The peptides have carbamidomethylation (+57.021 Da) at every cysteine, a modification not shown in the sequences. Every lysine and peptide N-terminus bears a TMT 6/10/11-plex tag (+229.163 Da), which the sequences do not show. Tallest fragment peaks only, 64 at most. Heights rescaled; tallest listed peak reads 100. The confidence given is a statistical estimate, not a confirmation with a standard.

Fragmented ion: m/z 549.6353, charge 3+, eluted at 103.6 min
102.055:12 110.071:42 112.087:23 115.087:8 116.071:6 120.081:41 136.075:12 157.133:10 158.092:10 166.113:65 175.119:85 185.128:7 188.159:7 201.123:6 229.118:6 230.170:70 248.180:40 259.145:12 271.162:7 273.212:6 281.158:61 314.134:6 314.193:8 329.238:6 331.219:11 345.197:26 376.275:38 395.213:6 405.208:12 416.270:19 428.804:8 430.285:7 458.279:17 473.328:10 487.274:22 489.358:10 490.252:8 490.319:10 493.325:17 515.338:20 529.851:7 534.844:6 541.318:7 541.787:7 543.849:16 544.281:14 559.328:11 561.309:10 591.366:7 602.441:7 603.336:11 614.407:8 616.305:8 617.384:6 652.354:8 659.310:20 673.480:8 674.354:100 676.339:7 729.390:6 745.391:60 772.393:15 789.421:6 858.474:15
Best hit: DLTDALLDTERR - confident
PTMs: only the fixed ones
Chemical formula: C66[13C]4H120N19[15N]O25
Calculated mass: 1645.8838 Da
Error: +0.2 ppm
Bond coverage: 10 of 11
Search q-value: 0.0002
Protein match: Autophagy-related protein 2 homolog A (Atg2a, Q6P4T0)
Species: Mus musculus
Order not fixed by the main ion series: T9-E10
Explained peaks: Imm-E = 102.055, Imm-R-NH3 = 112.087, AL-CO internal = 157.133, y1-NH3 = 158.092, y2^2+ = 166.113, y1 = 175.119, AL internal = 185.128, LD-CO internal = 201.123, LD internal = 229.118, cleaved tag = 230.170, y4^2+ = 281.158, y2-NH3 = 314.193, y2 = 331.219, b1 = 345.197, y6^2+ = 395.213, a2 = 430.285, b2 = 458.279, y8^2+ = 487.274, b3-H2O = 541.318, y4-NH3 = 544.281, b3 = 559.328, y4 = 561.309, y5-NH3 = 659.310, b4 = 674.354, y5 = 676.339, b5 = 745.391, y6-NH3 = 772.393, y6 = 789.421, b6 = 858.474

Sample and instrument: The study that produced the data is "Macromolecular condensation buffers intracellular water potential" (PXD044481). Species sampled: Mus musculus. Recorded for this sample: material: primary lung fibroblasts; tmt channels: control, hypoosmotic, hyperosmotic, low temperature, high temperature (duplicates) mixed in one run. Protein digestion was performed with trypsin. Tandem mass spectra were obtained on Q Exactive by means of HCD fragmentation.